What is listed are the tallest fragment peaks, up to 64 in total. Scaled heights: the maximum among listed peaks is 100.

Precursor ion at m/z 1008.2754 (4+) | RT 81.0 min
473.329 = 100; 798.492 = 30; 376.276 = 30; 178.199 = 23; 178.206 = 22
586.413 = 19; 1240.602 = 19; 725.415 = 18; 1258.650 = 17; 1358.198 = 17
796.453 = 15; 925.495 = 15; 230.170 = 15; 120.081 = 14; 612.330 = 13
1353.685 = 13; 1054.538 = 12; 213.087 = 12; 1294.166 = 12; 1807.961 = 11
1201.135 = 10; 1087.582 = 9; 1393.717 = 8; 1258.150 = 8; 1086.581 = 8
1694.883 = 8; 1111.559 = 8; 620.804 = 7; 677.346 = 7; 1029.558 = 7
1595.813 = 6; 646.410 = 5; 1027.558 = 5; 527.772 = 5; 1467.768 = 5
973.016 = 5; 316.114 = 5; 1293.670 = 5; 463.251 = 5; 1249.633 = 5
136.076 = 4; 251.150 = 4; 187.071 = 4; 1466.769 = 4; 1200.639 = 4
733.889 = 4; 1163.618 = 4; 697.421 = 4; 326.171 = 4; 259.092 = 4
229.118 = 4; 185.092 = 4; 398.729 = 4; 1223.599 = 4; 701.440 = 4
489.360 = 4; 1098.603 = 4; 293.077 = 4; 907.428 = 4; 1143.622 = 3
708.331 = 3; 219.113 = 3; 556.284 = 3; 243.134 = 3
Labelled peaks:
376.276	y1
473.329	y2
586.413	y3
701.440	y4
798.492	y5
1027.558	y7
1098.603	y8
612.330	b6
725.415	b7
796.453	b8
925.495	b9
1054.538	b10
1111.559	b11
1240.602	b12
1353.685	b13
1466.769	b14
1595.813	b15
1694.883	b16
1807.961	b17
973.016	b18²⁺
1029.558	b19²⁺
1086.581	b20²⁺
1200.639	b22²⁺
1258.150	b23²⁺
1293.670	b24²⁺
1249.633	b23-NH3²⁺
697.421	a7
185.092	internal PD-CO
187.071	internal EG
213.087	internal PD
219.113	internal AF
229.118	internal EV
243.134	internal EL
251.150	internal IH
259.092	internal EE
316.114	internal EEG
326.171	internal PDI
120.081	immonium F
230.170	intact tag
1201.135	b22²⁺ 13C
1258.650	b23²⁺ 13C
1294.166	b24²⁺ 13C
1467.768	b14 13C
Ranking: {"[+229.1629]-GGPGGGLAEEGELIEVIHLNLDDAQAFADNPDIPK[+229.1629]": "firm"}
Mods: a TMT 6/10/11-plex tag on the N-terminus and a TMT 6/10/11-plex tag on K35
Chemical formula: C172[13C]8H283N43[15N]2O59
Calculated monoisotopic mass: 4029.0737 Da
Precursor mass error: -0.3 ppm
Bonds covered: 25 of 34
Source protein: Uridine diphosphate glucose pyrophosphatase NUDT14 (Nudt14, Q9D142)
Species: Mus musculus

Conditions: The sample originates from Mus musculus. Sample details: run type: fraction series; material: liver; genotype: Hlcs floxed; time: 24 h fasted; tmt mix: eGFP-injected control and iCre-injected Hlcs liver knockout; fraction: 15. The protease used was trypsin. The spectra come from Orbitrap Fusion Lumos, and fragmentation was by HCD.